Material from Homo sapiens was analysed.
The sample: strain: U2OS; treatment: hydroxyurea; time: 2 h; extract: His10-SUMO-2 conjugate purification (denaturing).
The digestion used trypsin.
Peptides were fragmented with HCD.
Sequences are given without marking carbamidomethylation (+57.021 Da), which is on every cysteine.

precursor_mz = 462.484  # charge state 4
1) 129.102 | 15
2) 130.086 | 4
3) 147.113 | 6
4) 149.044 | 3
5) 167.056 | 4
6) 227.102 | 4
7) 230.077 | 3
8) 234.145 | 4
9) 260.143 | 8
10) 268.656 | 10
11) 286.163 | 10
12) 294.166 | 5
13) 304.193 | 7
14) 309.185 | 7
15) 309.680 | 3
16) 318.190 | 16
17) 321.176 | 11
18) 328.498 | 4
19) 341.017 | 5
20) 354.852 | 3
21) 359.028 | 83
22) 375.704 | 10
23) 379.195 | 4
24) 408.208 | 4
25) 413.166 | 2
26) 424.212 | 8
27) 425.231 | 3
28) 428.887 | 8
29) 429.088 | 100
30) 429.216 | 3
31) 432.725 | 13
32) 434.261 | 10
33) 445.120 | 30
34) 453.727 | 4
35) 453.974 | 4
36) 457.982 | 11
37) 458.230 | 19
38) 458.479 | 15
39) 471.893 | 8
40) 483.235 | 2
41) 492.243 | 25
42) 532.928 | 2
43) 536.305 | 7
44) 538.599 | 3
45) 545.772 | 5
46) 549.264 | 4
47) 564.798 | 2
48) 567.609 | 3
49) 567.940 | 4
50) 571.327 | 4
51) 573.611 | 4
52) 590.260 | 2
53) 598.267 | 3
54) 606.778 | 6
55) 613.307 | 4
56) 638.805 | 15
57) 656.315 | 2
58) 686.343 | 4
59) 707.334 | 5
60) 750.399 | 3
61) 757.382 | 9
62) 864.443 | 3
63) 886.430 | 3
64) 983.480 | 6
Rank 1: RHNKVDNPEADHLSSK - almost certain, 99%
Modifications: none
Elemental formula: C76H123N27O27
Monoisotopic mass: 1845.9082 Da
Intensity explained: 54%
Source protein: MAX gene-associated protein (MGA, Q8IWI9)
Location: 429-444
Protein's organism: Homo sapiens
Neutral mass: 1845.907 Da
Annotation: 129.102: y1-H2O, 130.086: y1-NH3, 147.113: y1, 227.102: internal-PE, 230.077: internal-DN, 234.145: y2, 260.143: b4-NH3++, 268.656: b4++, 286.163: y5++, 294.166: b2, 309.185: b5-H2O++, 309.680: b5-NH3++, 318.190: b5++, 321.176: y3, 328.498: y9+++, 375.704: b6++, 379.195: y7++, 408.208: b3, 413.166: internal-PEAD, 424.212: b7-NH3++, 432.725: b7++, 434.261: y4, 457.982: parent-H2O++++, 458.230: parent-NH3++++, 458.479: parent-NH3++++ iso1, 471.893: b12+++, 483.235: y9-H2O++, 492.243: y9++, 536.305: b4, 538.599: b14+++, 545.772: b9++, 549.264: y10++, 567.609: b15+++, 567.940: b15+++ iso1, 598.267: y11-NH3++, 606.778: y11++, 638.805: b11++, 656.315: y12++, 686.343: y6, 707.334: b12++, 750.399: b6, 757.382: y7, 864.443: b7, 886.430: y8, 983.480: y9